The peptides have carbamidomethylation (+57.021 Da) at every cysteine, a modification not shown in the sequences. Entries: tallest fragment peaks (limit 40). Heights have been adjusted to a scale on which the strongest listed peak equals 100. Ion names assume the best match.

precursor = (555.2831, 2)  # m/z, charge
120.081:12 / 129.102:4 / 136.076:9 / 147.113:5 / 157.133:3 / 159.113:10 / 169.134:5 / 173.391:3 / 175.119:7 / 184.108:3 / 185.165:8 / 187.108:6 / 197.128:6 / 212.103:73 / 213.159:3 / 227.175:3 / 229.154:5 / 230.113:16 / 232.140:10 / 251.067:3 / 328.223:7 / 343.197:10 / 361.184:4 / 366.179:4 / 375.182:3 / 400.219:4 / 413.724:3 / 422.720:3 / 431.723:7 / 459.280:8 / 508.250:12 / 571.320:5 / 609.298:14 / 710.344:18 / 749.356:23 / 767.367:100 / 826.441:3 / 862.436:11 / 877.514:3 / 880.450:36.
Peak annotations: 175.119 [y1] | 232.140 [y2] | 361.184 [y3] | 508.250 [y4] | 609.298 [y5] | 710.344 [y6] | 767.367 [y7] | 880.450 [y8] | 230.113 [b2] | 343.197 [b3] | 400.219 [b4] | 749.356 [y7-H2O] | 375.182 [y7-H2O^2] | 862.436 [y8-H2O] | 431.723 [y8-H2O^2] | 212.103 [b2-H2O] | 185.165 [int. VI-CO] | 213.159 [int. VI] | 120.081 [imm(F)]
Sequences that fit: {"(+43.01)-SVIGTTFEGR": "85%", "none of these": "15%"}
Modifications: carbamylation on the N-terminus
Molecular formula: C47H76N14O17
Precursor error: +0.3 ppm
Explained intensity: 78%
Measured neutral mass: 1108.552 Da

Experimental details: For digestion, trypsin was used. The measurements used Orbitrap Fusion as the mass spectrometer and HCD for fragmentation.